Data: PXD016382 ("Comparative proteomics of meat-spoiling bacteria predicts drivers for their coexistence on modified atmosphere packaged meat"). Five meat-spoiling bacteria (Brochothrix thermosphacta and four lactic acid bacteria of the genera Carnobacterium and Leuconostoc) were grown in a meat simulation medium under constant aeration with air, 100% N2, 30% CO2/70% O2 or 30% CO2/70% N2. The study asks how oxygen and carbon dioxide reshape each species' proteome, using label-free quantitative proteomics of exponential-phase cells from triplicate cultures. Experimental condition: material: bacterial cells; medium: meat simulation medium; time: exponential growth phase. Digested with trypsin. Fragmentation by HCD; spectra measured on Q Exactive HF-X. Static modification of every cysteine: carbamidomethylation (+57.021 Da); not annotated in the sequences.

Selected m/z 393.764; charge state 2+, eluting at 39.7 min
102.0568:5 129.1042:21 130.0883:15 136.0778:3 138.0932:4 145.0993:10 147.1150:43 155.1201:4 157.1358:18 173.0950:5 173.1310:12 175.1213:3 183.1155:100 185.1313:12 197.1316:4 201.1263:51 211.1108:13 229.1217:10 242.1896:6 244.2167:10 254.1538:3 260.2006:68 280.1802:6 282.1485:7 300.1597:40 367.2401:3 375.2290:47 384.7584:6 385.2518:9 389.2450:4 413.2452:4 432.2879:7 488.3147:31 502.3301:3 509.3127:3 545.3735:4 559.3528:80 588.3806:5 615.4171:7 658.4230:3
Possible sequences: {"KVLEAVK": 0.40, "LIALIDK with an M+1 precursor": 0.15, "KLVAEVK": 0.10, "none of these": 0.35}
Different peptides fit this precursor.
Peak annotations (top candidate): 147.1150 is y1, 559.3528 is y5, 280.1802 is y5(2+), 658.4230 is y6, 130.0883 is y1-NH3, 384.7584 is precursor-H2O(2+), 385.2518 is precursor-NH3(2+)